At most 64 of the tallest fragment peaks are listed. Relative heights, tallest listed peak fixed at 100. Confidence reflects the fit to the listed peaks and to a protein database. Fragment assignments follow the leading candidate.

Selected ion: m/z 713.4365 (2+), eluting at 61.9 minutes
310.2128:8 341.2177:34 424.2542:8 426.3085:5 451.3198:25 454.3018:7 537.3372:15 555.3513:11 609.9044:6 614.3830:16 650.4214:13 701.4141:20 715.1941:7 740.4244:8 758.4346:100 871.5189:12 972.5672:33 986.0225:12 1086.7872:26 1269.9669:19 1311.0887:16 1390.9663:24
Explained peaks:
- b_3, 341.2177
- a_4, 426.3085
- y_1, 451.3198
- b_4, 454.3018
- b_5-H2O, 537.3372
- b_5, 555.3513
- y_2, 614.3830
- b_6-H2O, 650.4214
- y_3, 701.4141
- y_4-H2O, 740.4244
- y_4, 758.4346
- y_5, 871.5189
- y_6, 972.5672
Plausible peptides: {"NILLTIGSYK(+304.21)": "near certain"}
Monoisotopic mass: 1424.8564 Da
Explained intensity: 71%
Cleavages seen: 7 of 9
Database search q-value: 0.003
Protein: Multifunctional protein CAD (CAD, P27708)
Residues: 1314-1323
Precursor neutral mass: 1424.858 Da

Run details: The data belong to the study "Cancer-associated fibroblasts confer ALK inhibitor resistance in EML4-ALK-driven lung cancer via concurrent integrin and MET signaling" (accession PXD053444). Organism(s): Homo sapiens. Sample conditions: run type: fraction series; extract: whole proteome (no phospho-enrichment); tmt channels: vehicle (DMSO) or ALK inhibitor (AL1), monoculture or coculture with fibroblasts, 4 replicates each; fraction: 23. Protease for the digest: trypsin. Spectra were acquired on Q Exactive.